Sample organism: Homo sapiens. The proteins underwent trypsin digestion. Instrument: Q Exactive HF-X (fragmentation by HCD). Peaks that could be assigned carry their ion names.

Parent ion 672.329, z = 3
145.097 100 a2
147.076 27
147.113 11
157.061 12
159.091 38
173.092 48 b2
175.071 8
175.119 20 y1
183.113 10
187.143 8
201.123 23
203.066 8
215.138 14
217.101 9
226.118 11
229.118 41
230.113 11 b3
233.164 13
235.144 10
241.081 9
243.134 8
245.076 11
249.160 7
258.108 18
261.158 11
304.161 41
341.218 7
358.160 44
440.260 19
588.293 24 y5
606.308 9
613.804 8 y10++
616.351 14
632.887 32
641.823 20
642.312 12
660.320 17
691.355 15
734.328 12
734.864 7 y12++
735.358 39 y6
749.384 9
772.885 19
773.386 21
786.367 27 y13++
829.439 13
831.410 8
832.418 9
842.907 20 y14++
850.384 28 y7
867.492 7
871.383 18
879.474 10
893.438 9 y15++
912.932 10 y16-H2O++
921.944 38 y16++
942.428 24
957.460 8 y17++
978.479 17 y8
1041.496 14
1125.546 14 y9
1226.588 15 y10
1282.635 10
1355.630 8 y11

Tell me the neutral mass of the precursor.
Subtract 1.00728 from the m/z and multiply the result by 3: 2013.965 Da.

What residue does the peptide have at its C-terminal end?
Arginine [R].

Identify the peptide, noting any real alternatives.
TAGTICLETFKDFPQMGR 0.99

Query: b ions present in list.
b2 and b3.

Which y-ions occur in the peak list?
y1, y5, y6, y7, y8, y9, y10, y11, y12, y13, y14, y15, y16 and y17.

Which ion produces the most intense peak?
Peak m/z 145.097 -> a2: the first 2 residues (TA), charge 1+, minus CO.